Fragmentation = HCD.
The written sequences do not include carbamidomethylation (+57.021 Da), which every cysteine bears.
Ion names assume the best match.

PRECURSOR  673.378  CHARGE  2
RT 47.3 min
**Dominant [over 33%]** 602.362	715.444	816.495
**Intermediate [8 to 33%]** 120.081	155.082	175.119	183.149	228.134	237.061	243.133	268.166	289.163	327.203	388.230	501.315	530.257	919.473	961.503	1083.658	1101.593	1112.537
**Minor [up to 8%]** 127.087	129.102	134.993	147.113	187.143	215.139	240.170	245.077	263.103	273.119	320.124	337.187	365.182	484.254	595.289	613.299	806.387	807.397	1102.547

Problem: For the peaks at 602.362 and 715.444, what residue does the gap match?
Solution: The separation is 113.082, consistent with leucine or isoleucine (L/I) at residue mass 113.084.

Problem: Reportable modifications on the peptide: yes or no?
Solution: None to report.

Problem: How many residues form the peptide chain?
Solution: It has 12 residues.

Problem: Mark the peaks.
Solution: y1+ at 175.119; y2+ at 289.163; y3+ at 388.230; y4+ at 501.315; y5+ at 602.362; y6+ at 715.444; y7+ at 816.495; y10+ at 1083.658; b2+ at 263.103; b3+ at 320.124; b5+ at 530.257; b6-H2O+ at 613.299; internal-GP-CO at 127.087; internal-GP at 155.082; internal-IT-CO at 187.143; internal-IT at 215.139; internal-GPI at 268.166; internal-IVN at 327.203; imm(F) at 120.081

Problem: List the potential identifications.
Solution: FDGPITITIVNR - 99%

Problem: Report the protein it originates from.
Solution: CD44 antigen (CD44, P16070), residues 139 to 150.

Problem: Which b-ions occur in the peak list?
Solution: b2, b3 and b5.

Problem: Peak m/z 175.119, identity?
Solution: At m/z 175.119: y1+, corresponding to the last residue (R), charge 1+.